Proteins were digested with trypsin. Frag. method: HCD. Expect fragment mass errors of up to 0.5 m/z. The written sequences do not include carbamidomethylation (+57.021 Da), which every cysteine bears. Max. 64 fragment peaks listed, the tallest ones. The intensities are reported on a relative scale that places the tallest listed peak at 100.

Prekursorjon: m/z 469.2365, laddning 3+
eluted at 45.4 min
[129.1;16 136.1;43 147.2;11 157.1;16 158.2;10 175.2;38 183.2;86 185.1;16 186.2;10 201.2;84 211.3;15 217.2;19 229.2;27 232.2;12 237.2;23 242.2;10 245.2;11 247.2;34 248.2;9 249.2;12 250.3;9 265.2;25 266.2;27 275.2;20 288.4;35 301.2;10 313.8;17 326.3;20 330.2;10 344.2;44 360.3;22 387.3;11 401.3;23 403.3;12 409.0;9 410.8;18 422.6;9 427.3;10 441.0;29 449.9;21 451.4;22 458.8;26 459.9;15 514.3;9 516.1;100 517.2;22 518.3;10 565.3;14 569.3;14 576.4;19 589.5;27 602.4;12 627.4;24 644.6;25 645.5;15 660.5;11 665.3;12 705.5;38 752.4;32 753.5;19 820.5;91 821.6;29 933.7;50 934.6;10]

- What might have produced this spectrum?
  EVFPIDESEKGR 0.99

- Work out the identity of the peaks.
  {"y1-H2O": 157.1, "y1": 175.2, "a2": 201.2, "b2": 229.2, "y2": 232.2, "y4 2+": 245.2, "y9 3+ or y6-H2O 2+": 344.2, "y3": 360.3, "y7 2+": 410.8, "y9 2+": 516.1, "y5": 576.4, "y10 2+": 589.5, "y6": 705.5, "y7": 820.5, "y7 M+1": 821.6, "y8": 933.7, "y8 M+1": 934.6}

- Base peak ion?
  m/z 516.1 is labelled y9 2+, which refers to the last 9 residues (PIDESEKGR), charge 2+.

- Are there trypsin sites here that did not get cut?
  The missed-cleavage count is 1, with no cut after K10.

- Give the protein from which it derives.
  DNA-directed RNA polymerase subunit beta (rpoB, Q9RVV9), residues 57 to 68.

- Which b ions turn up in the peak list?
  b2.